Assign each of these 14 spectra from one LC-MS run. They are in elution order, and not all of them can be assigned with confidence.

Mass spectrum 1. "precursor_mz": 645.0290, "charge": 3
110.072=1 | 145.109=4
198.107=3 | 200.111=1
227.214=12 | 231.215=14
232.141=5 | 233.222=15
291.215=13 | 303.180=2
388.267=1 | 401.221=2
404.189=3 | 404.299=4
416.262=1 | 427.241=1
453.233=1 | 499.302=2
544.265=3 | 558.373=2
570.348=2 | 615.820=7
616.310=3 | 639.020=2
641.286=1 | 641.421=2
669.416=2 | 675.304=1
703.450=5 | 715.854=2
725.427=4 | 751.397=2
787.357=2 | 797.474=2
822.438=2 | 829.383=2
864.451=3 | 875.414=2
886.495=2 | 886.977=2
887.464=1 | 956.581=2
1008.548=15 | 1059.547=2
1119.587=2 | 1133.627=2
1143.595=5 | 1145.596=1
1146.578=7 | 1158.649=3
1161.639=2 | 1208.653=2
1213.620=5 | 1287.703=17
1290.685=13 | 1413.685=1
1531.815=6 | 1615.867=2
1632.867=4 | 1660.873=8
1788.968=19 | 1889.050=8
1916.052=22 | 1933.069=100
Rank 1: [iTRAQ4plex]-RTPAVQQPADAEVLK[iTRAQ4plex] plus a sodium ion in place of a proton (+21.982 Da), site not determined - 0.90
Fragment matches: tag ion at 145.11; y1 at 291.22; y2 at 404.30; b4 at 570.35; b10++ at 615.82; precursor-H2O+++ at 639.02; a5 at 641.42; b5 at 669.42; y5 at 703.45; b12++ at 715.85; b6 at 797.47; y6-H2O at 822.44; y8 at 1008.55; y9-NH3 at 1119.59; b12-NH3 at 1413.69; y13 at 1531.82; y14 at 1632.87; precursor at 1933.07

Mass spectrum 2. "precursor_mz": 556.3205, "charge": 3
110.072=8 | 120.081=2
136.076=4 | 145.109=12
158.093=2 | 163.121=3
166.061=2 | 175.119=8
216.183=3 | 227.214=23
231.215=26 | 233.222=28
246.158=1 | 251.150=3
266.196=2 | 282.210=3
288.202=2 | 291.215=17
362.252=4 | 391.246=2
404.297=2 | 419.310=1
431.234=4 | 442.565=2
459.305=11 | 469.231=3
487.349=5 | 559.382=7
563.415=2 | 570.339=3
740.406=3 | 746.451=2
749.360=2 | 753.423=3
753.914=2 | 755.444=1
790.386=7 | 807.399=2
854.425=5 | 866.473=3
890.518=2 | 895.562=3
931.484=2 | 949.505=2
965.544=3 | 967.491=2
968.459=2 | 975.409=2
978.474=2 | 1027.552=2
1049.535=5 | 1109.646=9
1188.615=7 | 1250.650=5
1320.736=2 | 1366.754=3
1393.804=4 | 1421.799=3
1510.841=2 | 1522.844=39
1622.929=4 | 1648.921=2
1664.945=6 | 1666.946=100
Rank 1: [iTRAQ4plex]-K[iTRAQ4plex]AAIQTALEGQAR and a sodium ion in place of a proton (+21.982 Da), position not fixed by the fragments - 0.40 or other - 0.60
Fragment matches: tag ion at 145.11; y1-NH3 at 158.09; y1 at 175.12; y2 at 246.16; y4 at 431.23; b3 at 559.38; y7-NH3 at 749.36; y12 at 1250.65; a11 at 1393.80; b11 at 1421.80; precursor at 1666.95

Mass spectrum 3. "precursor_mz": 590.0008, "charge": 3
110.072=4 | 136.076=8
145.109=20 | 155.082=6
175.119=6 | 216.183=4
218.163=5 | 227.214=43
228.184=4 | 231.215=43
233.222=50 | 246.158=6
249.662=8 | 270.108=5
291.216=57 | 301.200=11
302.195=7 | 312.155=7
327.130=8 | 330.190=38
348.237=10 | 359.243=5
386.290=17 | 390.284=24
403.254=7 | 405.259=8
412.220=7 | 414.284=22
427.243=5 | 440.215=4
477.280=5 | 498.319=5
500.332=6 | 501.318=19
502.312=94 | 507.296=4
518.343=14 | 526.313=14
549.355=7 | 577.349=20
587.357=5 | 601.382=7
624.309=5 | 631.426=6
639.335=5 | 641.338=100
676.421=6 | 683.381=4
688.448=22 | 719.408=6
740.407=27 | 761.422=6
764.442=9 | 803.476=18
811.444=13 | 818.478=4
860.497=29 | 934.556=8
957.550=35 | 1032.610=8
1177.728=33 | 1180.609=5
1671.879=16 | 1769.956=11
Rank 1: [iTRAQ4plex]-GQPVDVAPGN[Deamidated]GIQVK[iTRAQ4plex] - 0.99
Fragment matches: tag ion at 145.11; internal PG at 155.08; internal PGN[Deamidated] at 270.11; y1 at 291.22; a2 at 302.20; internal PVD at 312.16; internal PGN[Deamidated]G at 327.13; b2 at 330.19; y2 at 390.28; b3 at 427.24; internal QPVD at 440.22; a4 at 498.32; y3-H2O at 500.33; y3-NH3 at 501.32; y3 at 518.34; b4 at 526.31; b5-NH3 at 624.31; y4 at 631.43; b5 at 641.34; y5 at 688.45; b6 at 740.41; y6 at 803.48; b7 at 811.44; y7 at 860.50; y8 at 957.55

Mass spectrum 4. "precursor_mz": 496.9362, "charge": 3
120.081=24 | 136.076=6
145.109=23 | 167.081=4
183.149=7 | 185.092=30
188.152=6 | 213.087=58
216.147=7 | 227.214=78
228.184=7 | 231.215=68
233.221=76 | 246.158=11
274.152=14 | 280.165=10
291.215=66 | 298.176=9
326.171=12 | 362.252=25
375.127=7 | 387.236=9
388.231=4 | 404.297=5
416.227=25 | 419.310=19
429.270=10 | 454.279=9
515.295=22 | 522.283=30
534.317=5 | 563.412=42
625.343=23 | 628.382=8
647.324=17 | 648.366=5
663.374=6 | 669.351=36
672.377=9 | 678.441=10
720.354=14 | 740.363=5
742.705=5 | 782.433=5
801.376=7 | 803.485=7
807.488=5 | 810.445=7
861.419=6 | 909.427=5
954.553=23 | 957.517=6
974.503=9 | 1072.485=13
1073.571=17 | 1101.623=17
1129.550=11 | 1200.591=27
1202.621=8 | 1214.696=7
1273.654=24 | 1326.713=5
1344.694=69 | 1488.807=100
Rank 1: [iTRAQ4plex]-AAEVLVDGGGYK[iTRAQ4plex] plus a sodium ion in place of a proton (+21.982 Da), site not determined - 0.90
Fragment matches: imm. Y at 136.08; tag ion at 145.11; a1 at 188.15; b1 at 216.15; y1 at 291.22; a3 at 388.23; b3 at 416.23; y2 at 454.28; b4 at 515.30; y5 at 625.34; b5 at 628.38; y7 at 861.42; y8 at 974.50; y9 at 1073.57; y10 at 1202.62; y11 at 1273.65

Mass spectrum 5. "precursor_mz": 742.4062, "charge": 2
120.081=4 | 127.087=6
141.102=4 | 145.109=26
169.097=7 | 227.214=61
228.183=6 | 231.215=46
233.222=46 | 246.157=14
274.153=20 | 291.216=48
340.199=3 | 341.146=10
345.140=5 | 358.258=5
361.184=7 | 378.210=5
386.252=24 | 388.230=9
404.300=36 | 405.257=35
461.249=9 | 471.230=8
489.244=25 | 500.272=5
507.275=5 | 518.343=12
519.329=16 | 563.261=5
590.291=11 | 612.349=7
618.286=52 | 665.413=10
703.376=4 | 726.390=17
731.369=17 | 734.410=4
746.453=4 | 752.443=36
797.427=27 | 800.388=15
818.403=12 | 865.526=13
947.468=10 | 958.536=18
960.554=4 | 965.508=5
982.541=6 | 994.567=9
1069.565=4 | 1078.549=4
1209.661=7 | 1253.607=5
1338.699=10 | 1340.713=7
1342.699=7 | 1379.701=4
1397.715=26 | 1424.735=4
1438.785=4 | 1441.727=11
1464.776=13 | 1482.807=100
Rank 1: [iTRAQ4plex]-ESQEISFINK[iTRAQ4plex] with an M+1 precursor - 0.99
Fragment matches: imm. F at 120.08; tag ion at 145.11; a1 at 246.16; b1 at 274.15; y1 at 291.22; internal SQE at 345.14; b2 at 361.18; y2-NH3 at 388.23; y2 at 405.26; a3 at 461.25; b3-H2O at 471.23; b3 at 489.24; y3 at 518.34; a4 at 590.29; b4 at 618.29; y4 at 665.41; a5 at 703.38; b5 at 731.37; y5 at 752.44; b6-H2O at 800.39; b6 at 818.40; y6 at 865.53; b7-H2O at 947.47; y7 at 994.57; b8 at 1078.55; y9 at 1209.66; precursor at 1482.81

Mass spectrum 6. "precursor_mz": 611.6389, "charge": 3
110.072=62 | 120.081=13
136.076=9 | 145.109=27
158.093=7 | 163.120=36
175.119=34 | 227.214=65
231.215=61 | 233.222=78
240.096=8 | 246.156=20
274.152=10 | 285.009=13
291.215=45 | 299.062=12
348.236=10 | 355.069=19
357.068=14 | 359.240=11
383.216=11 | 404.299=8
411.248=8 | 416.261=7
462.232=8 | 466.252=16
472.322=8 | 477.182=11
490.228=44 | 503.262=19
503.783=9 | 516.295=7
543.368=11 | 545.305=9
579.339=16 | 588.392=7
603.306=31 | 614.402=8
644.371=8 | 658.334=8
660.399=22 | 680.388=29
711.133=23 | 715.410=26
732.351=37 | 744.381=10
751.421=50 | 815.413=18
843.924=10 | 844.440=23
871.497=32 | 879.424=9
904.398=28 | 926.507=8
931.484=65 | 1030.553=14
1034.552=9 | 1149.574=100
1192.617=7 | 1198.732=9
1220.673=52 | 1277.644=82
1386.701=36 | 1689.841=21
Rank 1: [iTRAQ4plex]-ESELEN[Deamidated]GIATLM[Oxidation]HAR with an M+1 precursor - 0.90
Fragment matches: imm. H at 110.07; tag ion at 145.11; y1-NH3 at 158.09; y1 at 175.12; y2 at 246.16; b1 at 274.15; y3 at 383.22; a3 at 462.23; y4-CH4SO at 466.25; b3 at 490.23; y5-CH4SO at 579.34; b4 at 603.31; y6-CH4SO at 680.39; b5 at 732.35; y6 at 744.38; y7-CH4SO at 751.42; y7 at 815.41; b7 at 904.40

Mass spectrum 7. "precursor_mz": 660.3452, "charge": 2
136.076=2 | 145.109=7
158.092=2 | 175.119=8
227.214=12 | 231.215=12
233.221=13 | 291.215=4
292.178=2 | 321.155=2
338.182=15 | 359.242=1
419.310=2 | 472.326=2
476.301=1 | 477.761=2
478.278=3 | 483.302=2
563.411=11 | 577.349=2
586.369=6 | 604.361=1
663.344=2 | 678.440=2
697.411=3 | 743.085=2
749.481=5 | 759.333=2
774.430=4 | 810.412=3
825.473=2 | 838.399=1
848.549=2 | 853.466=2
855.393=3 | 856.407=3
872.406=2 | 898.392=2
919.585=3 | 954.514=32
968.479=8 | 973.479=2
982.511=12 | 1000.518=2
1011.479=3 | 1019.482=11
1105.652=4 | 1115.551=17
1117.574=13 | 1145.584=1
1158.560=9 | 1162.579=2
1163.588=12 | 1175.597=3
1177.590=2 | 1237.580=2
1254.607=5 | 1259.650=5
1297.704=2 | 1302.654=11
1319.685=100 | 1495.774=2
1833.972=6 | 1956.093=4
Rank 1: [iTRAQ4plex]-FLAQVQEYR with a sodium ion in place of a proton (+21.982 Da) (unlocalised) - 0.40 or other - 0.60
Fragment matches: imm. Y at 136.08; tag ion at 145.11; y1-NH3 at 158.09; y1 at 175.12; b1 at 292.18; y2-NH3 at 321.16; y2 at 338.18; b3 at 476.30; b4 at 604.36; y7-NH3 at 898.39; a7 at 954.51; b7 at 982.51; y8-NH3 at 1011.48; a8 at 1117.57; b8 at 1145.58; precursor at 1319.69

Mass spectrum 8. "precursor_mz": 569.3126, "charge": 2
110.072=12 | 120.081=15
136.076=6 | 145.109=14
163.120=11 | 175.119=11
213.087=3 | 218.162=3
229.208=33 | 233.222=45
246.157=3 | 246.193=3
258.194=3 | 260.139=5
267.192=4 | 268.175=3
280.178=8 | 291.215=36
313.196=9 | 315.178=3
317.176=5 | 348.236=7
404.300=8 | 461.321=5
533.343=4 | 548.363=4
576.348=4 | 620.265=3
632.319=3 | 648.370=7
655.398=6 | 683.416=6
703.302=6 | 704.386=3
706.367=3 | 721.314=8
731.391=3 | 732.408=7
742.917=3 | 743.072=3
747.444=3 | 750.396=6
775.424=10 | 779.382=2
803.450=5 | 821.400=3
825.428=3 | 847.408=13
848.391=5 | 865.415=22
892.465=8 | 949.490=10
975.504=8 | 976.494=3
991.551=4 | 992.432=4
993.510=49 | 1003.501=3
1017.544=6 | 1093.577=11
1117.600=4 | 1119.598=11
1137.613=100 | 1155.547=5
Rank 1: [iTRAQ4plex]-TLFGFDK[iTRAQ4plex] + a sodium ion in place of a proton (+21.982 Da) (site open) - 0.40 or other - 0.60
Fragment matches: imm. F at 120.08; tag ion at 145.11; a1 at 218.16; b1 at 246.16; y1 at 291.22; y4 at 632.32; y5 at 779.38; b6 at 847.41; y6 at 892.47; precursor at 1137.61

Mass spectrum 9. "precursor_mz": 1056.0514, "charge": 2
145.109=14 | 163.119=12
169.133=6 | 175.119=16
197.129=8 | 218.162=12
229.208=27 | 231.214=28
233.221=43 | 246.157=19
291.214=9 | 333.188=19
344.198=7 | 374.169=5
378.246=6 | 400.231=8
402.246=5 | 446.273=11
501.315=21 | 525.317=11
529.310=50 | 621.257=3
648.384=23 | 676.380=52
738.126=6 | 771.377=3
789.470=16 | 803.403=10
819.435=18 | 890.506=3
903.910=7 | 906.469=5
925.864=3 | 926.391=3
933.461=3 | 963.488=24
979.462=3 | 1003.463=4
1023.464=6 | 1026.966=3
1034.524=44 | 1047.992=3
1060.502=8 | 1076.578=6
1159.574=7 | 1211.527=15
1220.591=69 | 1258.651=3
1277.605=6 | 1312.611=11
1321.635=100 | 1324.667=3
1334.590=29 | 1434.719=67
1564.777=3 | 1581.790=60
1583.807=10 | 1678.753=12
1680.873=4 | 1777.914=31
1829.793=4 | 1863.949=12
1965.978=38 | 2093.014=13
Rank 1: [iTRAQ4plex]-TSPVFLTGEAGSPFETVAR with an M+1 precursor - 0.99
Fragment matches: tag ion at 145.11; internal PV-CO at 169.13; y1 at 175.12; internal PV at 197.13; a1 at 218.16; b1 at 246.16; b2 at 333.19; internal PVF at 344.20; internal PFE at 374.17; a3 at 402.25; y4 at 446.27; a4 at 501.32; b4 at 529.31; a5 at 648.38; b5 at 676.38; b6 at 789.47; y7 at 819.44; b7 at 890.51; y8 at 906.47; y9 at 963.49; y10 at 1034.52; b9 at 1076.58; y12 at 1220.59; y13 at 1321.64; y14 at 1434.72; y15-NH3 at 1564.78; y15 at 1581.79; y16 at 1680.87; y17 at 1777.91

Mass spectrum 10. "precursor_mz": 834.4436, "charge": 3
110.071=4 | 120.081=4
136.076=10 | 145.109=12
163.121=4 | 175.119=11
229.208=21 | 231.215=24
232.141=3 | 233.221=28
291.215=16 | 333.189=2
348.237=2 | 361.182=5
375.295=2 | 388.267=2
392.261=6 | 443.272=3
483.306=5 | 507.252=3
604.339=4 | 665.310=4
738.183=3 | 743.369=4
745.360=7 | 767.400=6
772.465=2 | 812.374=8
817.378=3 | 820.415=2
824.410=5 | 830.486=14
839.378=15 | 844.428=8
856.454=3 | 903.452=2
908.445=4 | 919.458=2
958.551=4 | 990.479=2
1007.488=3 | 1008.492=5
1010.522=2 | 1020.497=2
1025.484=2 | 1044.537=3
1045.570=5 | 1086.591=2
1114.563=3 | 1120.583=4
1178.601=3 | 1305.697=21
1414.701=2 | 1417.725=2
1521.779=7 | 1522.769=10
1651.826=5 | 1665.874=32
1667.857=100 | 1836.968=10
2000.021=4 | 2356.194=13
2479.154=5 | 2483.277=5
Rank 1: [iTRAQ4plex]-QATFDK[iTRAQ4plex]SEPYSWSGAVLVAR with an M+1 precursor - 0.90
Fragment matches: imm. F at 120.08; imm. Y at 136.08; tag ion at 145.11; y1 at 175.12; y8 at 772.47; b13++ at 908.45; y9 at 958.55; y10 at 1045.57; y19++ at 1114.56; b8-NH3 at 1178.60; y12 at 1305.70; y13-NH3 at 1417.73; y14 at 1521.78

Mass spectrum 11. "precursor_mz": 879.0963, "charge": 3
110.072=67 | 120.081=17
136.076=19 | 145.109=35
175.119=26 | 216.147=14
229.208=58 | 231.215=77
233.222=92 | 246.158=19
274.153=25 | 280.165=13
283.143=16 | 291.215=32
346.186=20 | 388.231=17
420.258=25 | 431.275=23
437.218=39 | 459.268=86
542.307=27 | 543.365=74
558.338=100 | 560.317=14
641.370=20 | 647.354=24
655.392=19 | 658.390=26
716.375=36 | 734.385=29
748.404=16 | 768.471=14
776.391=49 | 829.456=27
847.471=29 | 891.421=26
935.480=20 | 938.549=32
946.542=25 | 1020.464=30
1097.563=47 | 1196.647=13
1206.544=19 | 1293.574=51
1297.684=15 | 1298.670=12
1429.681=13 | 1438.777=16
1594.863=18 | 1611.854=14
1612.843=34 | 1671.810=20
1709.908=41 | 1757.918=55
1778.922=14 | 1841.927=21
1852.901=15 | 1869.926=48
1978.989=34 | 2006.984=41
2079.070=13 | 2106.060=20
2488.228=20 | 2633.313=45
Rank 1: [iTRAQ4plex]-EYPISLVLNHQGVN[Deamidated]C[Carbamidomethyl]HVFYAE with an M+1 precursor - 0.70 or other - 0.30
Fragment matches: imm. H at 110.07; imm. F at 120.08; imm. Y at 136.08; tag ion at 145.11; a1 at 246.16; b1 at 274.15; b2 at 437.22; b4 at 647.35; b5-H2O at 716.38; b5 at 734.39; b12++ at 748.40; b6-H2O at 829.46; b6 at 847.47; b15++ at 935.48; b7 at 946.54; b11 at 1438.78; b13 at 1594.86; b14 at 1709.91; a15 at 1841.93; b15-NH3 at 1852.90; b15 at 1869.93; a16 at 1978.99; b16 at 2006.98; b17 at 2106.06

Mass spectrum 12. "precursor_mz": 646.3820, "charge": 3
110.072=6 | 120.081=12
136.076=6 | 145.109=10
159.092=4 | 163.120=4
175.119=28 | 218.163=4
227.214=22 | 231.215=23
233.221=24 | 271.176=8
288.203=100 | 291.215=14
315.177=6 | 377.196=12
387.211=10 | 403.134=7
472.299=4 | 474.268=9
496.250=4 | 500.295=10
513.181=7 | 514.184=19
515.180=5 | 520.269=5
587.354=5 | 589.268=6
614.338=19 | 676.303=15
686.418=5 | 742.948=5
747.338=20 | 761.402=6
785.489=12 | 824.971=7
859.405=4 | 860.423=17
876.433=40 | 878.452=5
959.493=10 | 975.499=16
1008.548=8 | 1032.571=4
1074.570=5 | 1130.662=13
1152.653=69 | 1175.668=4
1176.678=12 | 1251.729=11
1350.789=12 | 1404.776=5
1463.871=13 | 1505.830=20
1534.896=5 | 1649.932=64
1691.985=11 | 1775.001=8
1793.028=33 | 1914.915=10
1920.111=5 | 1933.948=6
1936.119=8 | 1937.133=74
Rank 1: [iTRAQ4plex]-TIDK[iTRAQ4plex]VGIDVVLADLR plus a sodium ion in place of a proton (+21.982 Da), site not determined - 0.90
Fragment matches: tag ion at 145.11; y1 at 175.12; a1 at 218.16; y2-NH3 at 271.18; y2 at 288.20; b3 at 474.27; y5 at 587.35; y6 at 686.42; y7 at 785.49; b8 at 1152.65; b9 at 1251.73; b10 at 1350.79; b11 at 1463.87; b12 at 1534.90; b13 at 1649.93; y14 at 1691.99; precursor at 1937.13

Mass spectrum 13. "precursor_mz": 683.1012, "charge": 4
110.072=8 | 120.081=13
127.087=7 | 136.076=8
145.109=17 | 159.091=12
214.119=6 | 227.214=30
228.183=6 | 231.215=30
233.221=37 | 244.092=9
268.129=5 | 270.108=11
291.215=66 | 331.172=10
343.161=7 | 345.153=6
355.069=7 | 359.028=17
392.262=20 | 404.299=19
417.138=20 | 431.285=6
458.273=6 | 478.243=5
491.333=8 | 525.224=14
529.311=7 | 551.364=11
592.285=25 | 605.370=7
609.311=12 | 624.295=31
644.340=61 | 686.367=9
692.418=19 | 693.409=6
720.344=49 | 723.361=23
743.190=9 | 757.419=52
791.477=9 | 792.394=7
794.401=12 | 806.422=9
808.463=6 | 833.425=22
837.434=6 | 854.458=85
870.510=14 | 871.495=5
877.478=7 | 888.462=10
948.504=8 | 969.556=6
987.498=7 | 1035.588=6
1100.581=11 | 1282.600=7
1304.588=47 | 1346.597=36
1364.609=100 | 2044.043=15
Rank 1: [iTRAQ4plex]-GC[Carbamidomethyl]YVVAEGANMPSTLGAVEQFIK[iTRAQ4plex] - 0.90
Fragment matches: imm. F at 120.08; imm. Y at 136.08; tag ion at 145.11; y1 at 291.22; y2 at 404.30; b3 at 525.22; y3 at 551.36; b4 at 624.30; b5 at 723.36; b6 at 794.40; y5 at 808.46; y8 at 1035.59

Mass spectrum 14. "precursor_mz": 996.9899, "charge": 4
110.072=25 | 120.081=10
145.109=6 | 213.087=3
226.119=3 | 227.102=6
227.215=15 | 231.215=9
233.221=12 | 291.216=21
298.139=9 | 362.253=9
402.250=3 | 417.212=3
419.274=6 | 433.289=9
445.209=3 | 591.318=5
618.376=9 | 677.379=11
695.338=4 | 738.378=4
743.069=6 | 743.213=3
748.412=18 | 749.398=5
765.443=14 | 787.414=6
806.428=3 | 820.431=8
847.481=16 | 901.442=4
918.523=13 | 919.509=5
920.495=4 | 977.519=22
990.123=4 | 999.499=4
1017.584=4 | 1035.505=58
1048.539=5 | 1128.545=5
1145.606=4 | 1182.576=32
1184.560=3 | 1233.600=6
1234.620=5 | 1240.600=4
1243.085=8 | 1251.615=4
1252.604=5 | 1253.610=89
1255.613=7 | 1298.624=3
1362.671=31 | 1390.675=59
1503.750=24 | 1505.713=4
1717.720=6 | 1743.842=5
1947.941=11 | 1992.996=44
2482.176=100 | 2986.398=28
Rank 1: [iTRAQ4plex]-MK[iTRAQ4plex]EENDFAHIPEAFFFTSSNVGGAAPDFGQAAK[iTRAQ4plex], carrying a sodium ion in place of a proton (+21.982 Da) at an undetermined site - 0.90
Fragment matches: imm. H at 110.07; imm. F at 120.08; tag ion at 145.11; internal PE at 227.10; y1 at 291.22; internal PEA at 298.14; y2 at 362.25; internal K[iTRAQ4plex]E at 402.25; y3 at 433.29; internal PEAF at 445.21; y5 at 618.38; y6-NH3 at 748.41; y6 at 765.44; b4 at 806.43; y8 at 999.50; b6 at 1035.51; y21++ at 1128.55; b7 at 1182.58; y22-NH3++ at 1184.56; b8 at 1253.61; y12 at 1255.61; a9 at 1362.67; b9 at 1390.68; b10 at 1503.75; y17 at 1743.84; b14 at 1947.94; y23 at 2482.18; b25 at 2986.40

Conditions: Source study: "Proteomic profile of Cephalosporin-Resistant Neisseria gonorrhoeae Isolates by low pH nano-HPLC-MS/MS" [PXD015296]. Taxonomy: Neisseria gonorrhoeae. The study compares the whole-cell proteomes of three extended-spectrum cephalosporin-resistant Neisseria gonorrhoeae clinical isolates with the susceptible reference strain ATCC 49226 to explore resistance mechanisms. All four strains were labelled with iTRAQ 4plex, mixed, and fractionated by high-pH reversed-phase chromatography before low-pH nano-LC-MS/MS. Experimental condition: material: cells; medium: GC agar; time: 20 h growth; extract: whole-cell lysate, tryptic peptides; itraq channels: reference strain ATCC 49226 (114) and three cephalosporin-resistant clinical isolates (115, 116, 117). Protease used: trypsin. Acquisition instrument: Q Exactive.